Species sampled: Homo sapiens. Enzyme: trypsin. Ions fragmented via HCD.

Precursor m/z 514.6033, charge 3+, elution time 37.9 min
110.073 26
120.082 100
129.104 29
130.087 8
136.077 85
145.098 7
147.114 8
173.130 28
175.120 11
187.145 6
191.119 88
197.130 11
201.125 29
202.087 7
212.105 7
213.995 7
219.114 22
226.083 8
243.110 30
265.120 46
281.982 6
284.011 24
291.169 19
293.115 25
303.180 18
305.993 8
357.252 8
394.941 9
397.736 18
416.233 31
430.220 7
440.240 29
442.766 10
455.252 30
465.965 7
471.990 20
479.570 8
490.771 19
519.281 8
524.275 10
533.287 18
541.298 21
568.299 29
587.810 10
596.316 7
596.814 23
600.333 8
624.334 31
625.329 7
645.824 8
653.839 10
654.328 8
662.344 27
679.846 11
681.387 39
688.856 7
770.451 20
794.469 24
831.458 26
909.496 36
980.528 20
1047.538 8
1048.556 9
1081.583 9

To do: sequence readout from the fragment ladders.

Precursor neutral mass is 1540.788 Da (m/z 514.6033, charge state 3+).

y series from the C-terminal end, starting value H2O + H+ (19.018):
y1 175.120: +156.102 = R
y2 303.180: +128.060 = Q
y3 440.240: +137.060 = H
y4 568.299: +128.059 = Q
y5 681.387: +113.088 = L/I
y6 794.469: +113.082 = L/I
y7 909.496: +115.027 = tentatively D
y8 980.528: +71.032 = A
y9 1081.583: +101.055 = T
Final y -> MH+: 460.21 = a gap that this step does not resolve

Combined: <gap 460.21>TA<gap 115.027>LLQHQR. These steps give only the mass of each gap. Mass does not tell L from I, so L stands for either.

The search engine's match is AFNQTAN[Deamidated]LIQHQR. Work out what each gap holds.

460.21 Da is AFNQ, whose residues add up to 460.207.
115.027 Da is N[Deamidated], whose residues add up to 115.027.
The peptide's calculated mass is 1540.775 Da.

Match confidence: confident, 99%
Fragment ions: 110.073 [imm H] | 120.082 [imm F] | 175.120 [y1+] | 191.119 [a2+] | 219.114 [b2+] | 243.110 [int NQ] | 303.180 [y2+] | 397.736 [y6++] | 440.240 [y3+] | 455.252 [y7++] | 490.771 [y8++] | 541.298 [y9++] | 568.299 [y4+] | 596.316 [y10-H2O++] | 596.814 [y10-NH3++] | 653.839 [y11-NH3++] | 662.344 [y11++] | 681.387 [y5+] | 794.469 [y6+] | 909.496 [y7+] | 980.528 [y8+] | 1081.583 [y9+]